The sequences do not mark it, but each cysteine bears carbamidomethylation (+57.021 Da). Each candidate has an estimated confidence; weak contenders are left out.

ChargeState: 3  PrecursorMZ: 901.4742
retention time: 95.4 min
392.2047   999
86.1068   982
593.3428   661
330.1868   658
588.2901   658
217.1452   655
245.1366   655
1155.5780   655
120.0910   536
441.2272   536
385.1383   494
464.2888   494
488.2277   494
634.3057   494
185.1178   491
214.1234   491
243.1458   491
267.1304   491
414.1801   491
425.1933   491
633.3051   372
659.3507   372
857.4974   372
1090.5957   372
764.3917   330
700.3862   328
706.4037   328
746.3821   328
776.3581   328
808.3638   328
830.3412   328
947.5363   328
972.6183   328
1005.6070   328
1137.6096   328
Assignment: VNPFFITSALVNMIGGFTSIEFGIK (good, 90%)
PTMs: none; Chemical formula: C128H196N28O34S; Theoretical neutral mass: 2701.4189 Da; Error: -6.7 ppm; Matched intensity: 34%; Backbone bonds with an ion: 7 of 24; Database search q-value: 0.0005; Stretches of unproven order: V1-N2, P3-L10, V11-N12, M13-I14, G15-S19, F22-K25
Peaks accounted for:
214.1234	b2
392.2047	internal PFF
441.2272	b4-17
464.2888	y4
588.2901	b5-17
593.3428	y5
700.3862	y13^2+
706.4037	y6
1090.5957	b10
1137.6096	y11-18
1155.5780	y11

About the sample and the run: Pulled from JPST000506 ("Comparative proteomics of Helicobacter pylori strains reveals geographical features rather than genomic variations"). Recorded for this sample: organism: Helicobacter pylori. The digesting enzyme was trypsin.